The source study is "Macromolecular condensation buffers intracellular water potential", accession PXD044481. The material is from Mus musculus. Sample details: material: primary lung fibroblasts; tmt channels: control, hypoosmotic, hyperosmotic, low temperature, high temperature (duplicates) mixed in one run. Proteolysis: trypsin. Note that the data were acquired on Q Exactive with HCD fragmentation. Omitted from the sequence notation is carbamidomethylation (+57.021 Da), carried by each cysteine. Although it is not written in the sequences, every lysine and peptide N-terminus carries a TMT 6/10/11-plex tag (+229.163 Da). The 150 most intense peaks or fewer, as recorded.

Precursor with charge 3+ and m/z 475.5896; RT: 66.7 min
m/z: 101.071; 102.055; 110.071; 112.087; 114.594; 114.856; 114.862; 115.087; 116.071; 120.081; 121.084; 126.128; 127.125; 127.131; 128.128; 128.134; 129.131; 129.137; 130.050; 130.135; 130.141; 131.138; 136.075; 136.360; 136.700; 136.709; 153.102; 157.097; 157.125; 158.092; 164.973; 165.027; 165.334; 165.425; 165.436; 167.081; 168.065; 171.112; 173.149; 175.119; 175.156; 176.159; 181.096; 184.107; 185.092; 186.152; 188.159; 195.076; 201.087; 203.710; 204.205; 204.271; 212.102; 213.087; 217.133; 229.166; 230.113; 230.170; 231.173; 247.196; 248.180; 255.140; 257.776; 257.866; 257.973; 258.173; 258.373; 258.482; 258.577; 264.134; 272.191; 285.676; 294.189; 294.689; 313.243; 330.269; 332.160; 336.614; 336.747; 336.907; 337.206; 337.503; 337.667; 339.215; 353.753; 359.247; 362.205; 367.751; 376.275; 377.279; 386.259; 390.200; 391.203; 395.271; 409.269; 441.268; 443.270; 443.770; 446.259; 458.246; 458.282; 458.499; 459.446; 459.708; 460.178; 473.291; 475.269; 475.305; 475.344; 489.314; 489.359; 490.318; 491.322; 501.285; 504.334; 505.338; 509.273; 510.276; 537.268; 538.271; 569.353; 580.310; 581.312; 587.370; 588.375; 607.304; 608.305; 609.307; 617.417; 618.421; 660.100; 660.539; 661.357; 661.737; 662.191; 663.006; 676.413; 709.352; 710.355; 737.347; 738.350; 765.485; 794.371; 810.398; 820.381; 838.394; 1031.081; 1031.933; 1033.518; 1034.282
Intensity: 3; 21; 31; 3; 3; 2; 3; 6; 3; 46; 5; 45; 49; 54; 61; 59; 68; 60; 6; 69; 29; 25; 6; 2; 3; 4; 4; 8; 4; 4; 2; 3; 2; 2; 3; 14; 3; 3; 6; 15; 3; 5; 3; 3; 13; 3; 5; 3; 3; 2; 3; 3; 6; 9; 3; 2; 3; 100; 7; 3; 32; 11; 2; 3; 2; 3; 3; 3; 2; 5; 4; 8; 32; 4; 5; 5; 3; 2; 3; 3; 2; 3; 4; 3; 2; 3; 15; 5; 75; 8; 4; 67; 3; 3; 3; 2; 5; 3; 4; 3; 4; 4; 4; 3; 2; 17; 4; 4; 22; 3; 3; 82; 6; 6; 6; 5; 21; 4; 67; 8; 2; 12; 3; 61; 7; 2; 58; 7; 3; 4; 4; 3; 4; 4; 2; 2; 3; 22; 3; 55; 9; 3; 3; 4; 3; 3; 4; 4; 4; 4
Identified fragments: whole tag 230.170, y2 490.318, y1 376.275, reporter 130.135, reporter 129.131, b2 537.268, b1 390.200, reporter 128.128, y3 587.370, reporter 129.137, reporter 128.134, b3 608.305, b4 737.347, reporter 127.131, reporter 127.125, imm. F 120.081, reporter 126.128, y3++ 294.189, reporter 130.141, reporter 131.138, a4 709.352, a2 509.273, imm. E 102.055, y2-NH3 473.291, a1 362.205, a3 580.310, b4 13C 738.350, y1 13C 377.279, y3-NH3++ 285.676, b2 13C 538.271, y3 13C 588.375, whole tag 13C 231.173, b3 13C 609.307, internal-PN 212.102, y2 13C 491.322, imm. F 13C 121.084, a5 810.398, y3++ 13C 294.689, a2 13C 510.276, internal-PN-CO 184.107, a4 13C 710.355, b1 13C 391.203, a3 13C 581.312, b5 838.394, b5-H2O 820.381, internal-AE 201.087, y1-NH3 359.247
Peptide matches:
1) CFAETPNK (99%)
Modified residues: only the fixed ones | Formula: C57[13C]8H103N13[15N]2O18S | Calculated monoisotopic mass: 1423.7535 Da | Precursor mass error: -4.6 ppm | Matched intensity: 74% | Backbone bonds with an ion: 7 of 7 | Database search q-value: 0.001 | From protein: 116 kDa U5 small nuclear ribonucleoprotein component (Eftud2, O08810) | Protein positions: 673-680